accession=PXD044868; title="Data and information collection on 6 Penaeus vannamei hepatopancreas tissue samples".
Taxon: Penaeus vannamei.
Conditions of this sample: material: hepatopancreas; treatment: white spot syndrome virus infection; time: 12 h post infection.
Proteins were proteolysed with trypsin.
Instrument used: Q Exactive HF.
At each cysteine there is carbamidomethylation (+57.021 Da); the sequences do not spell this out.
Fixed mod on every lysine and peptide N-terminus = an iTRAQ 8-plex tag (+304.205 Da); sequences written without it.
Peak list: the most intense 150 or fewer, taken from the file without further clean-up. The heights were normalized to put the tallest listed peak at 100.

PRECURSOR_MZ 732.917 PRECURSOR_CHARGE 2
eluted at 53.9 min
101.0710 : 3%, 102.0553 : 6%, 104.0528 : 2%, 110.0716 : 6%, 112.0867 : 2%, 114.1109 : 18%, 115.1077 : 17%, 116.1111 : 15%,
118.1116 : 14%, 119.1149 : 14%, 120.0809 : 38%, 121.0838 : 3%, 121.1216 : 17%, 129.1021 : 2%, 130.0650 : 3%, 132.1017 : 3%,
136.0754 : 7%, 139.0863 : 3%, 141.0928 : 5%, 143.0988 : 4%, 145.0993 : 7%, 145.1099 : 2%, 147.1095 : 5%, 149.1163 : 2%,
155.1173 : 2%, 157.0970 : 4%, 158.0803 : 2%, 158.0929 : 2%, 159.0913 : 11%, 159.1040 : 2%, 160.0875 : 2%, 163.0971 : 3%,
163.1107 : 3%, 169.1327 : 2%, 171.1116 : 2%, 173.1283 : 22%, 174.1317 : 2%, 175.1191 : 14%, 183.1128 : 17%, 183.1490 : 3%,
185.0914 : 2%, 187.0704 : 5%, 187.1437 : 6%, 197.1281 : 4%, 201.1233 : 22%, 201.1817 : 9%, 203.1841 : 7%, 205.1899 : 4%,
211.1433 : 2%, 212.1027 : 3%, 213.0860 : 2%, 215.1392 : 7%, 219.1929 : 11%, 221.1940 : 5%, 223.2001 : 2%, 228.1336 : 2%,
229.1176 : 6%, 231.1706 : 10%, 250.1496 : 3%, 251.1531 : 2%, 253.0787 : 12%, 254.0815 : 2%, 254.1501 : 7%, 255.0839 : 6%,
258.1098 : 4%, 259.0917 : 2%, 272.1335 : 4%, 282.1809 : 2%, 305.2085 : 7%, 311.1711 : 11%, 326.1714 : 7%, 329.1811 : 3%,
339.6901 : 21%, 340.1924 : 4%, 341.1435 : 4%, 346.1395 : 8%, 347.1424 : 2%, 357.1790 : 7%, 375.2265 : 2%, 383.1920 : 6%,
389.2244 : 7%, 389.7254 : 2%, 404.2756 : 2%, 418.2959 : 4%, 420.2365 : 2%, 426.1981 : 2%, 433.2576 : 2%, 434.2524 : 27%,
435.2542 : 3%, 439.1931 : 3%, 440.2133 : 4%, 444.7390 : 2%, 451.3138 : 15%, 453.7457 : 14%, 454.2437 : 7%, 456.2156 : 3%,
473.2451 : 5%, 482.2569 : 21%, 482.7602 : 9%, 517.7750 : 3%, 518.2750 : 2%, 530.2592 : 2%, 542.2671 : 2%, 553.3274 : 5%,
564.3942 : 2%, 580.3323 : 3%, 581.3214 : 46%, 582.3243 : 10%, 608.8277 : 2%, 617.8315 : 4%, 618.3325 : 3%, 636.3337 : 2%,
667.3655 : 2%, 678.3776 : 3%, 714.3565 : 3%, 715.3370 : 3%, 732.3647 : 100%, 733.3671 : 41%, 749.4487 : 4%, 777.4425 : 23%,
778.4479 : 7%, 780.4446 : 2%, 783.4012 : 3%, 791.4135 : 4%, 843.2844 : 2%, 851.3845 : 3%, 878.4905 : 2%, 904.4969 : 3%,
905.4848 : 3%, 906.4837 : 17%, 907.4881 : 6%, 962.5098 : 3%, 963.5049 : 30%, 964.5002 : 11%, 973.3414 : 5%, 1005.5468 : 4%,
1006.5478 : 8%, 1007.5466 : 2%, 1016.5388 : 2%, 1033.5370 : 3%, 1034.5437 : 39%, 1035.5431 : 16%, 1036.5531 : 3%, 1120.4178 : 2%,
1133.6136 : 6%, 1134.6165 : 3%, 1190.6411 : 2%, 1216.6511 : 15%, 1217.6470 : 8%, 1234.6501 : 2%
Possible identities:
1. EFPVEGAVTVL (confidence 99%)
Mods: only the fixed ones
Theoretical neutral mass: 1463.8179 Da
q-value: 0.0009
Measured neutral mass: 1463.819 Da
Residues the ladder does not order: none
What each peak is: 102.0553 Imm-E, 114.1109 tag reporter, 115.1077 tag reporter, 116.1111 tag reporter, 118.1116 tag reporter, 119.1149 tag reporter, 121.1216 tag reporter, 132.1017 y1, 228.1336 internal GAV, 231.1706 y2, 258.1098 internal EGA, 326.1714 internal PVE, 329.1811 internal GAVT, 357.1790 internal VEGA, 383.1920 internal PVEG, 434.2524 b1, 435.2542 b1 iso1, 553.3274 a2, 581.3214 b2, 582.3243 b2 iso1, 678.3776 b3, 749.4487 a4, 777.4425 b4, 778.4479 b4 iso1, 878.4905 a5, 906.4837 b5, 907.4881 b5 iso1, 963.5049 b6, 964.5002 b6 iso1, 1006.5478 a7, 1007.5466 a7 iso1, 1016.5388 b7-H2O, 1034.5437 b7, 1035.5431 b7 iso1, 1036.5531 b7 iso2, 1133.6136 b8, 1134.6165 b8 iso1, 1216.6511 b9-H2O, 1217.6470 b9-H2O iso1, 1234.6501 b9